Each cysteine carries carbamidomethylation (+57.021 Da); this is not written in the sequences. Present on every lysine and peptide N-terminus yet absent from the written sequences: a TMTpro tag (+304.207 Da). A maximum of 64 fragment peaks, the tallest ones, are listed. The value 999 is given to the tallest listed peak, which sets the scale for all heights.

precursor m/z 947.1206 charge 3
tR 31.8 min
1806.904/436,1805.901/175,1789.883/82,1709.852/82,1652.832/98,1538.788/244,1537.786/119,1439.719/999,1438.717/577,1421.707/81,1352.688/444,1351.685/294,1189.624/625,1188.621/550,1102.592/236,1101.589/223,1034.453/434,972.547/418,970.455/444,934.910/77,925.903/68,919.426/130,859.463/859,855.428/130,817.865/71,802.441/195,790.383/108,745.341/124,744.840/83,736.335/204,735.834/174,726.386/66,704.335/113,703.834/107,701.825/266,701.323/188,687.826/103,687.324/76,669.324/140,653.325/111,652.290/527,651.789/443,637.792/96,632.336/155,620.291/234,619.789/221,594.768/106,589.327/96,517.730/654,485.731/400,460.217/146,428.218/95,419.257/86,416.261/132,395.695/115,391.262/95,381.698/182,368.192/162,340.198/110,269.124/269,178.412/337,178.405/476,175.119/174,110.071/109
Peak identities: y1 +R 175.119, y3 +QI 416.261, y5 +SE 632.336, y7 +GL 802.441, y8 +G 859.463, y9 +I 972.547, y10 +E 1101.589, y11 +S 1188.621, y12 +Y 1351.685, y13 +S 1438.717, y14 +V 1537.786, y17 +PGN 1805.901, b1 +N 419.257, b3 +M[Oxidation]S 653.325, b4 +H 790.383, b4 2+ 395.695, b5 +E 919.426, b5 2+ 460.217, b6 +D 1034.453, b6 2+ 517.730, b8 2+ +PG 594.768, b9 2+ +N 651.789, b10 2+ +V 701.323, b11 2+ +S 744.840, b3-CH4SO 589.327, b4-CH4SO 726.386, b5-CH4SO 855.428, b6-CH4SO 970.455, b11-H2O 2+ 735.834, b12-NH3 2+ 817.865, b14-NH3 2+ 925.903, a1 391.262, int(PGN) 269.124, int(PGNV) 368.192, H immonium 110.071, b9 2+ 13C 652.290, b10 2+ 13C 701.825, b11-H2O 2+ 13C 736.335, b11 2+ 13C 745.341, y10 13C 1102.592, y11 13C 1189.624, y12 13C 1352.688, y13 13C 1439.719
Matches:
* NM[Oxidation]SHEDPGNVSYSEIGGLSEQIR (prob. 0.99)
Formula: C112[13C]7H188N32[15N]2O44S | Theoretical neutral mass: 2838.3415 Da | Error: -0.5 ppm | Explained intensity: 75% | Bonds covered: 17 of 22 | Measured neutral mass: 2838.340 Da | Peptide ends: one end was not made by the enzyme | Residues whose order the peaks leave open: M2-S3, P7-G8, G17-L18, S19-E20, Q21-I22

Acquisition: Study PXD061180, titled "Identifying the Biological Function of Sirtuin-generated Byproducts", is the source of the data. This one is from Homo sapiens. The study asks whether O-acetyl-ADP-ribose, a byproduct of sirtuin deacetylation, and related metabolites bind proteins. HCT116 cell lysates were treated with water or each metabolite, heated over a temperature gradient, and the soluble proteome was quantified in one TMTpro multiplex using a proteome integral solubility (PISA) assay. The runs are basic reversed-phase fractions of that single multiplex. Conditions of this sample: strain: HCT116; material: cell lysate; extract: soluble fraction after 48-58 °C heat gradient; multiplexed treatments: water control, O-acetyl-ADP-ribose, ADP-ribose, nicotinamide, NAD, AMP (1 mM each). Proteins were digested with trypsin. Instrument and fragmentation method: Orbitrap Fusion Lumos, HCD.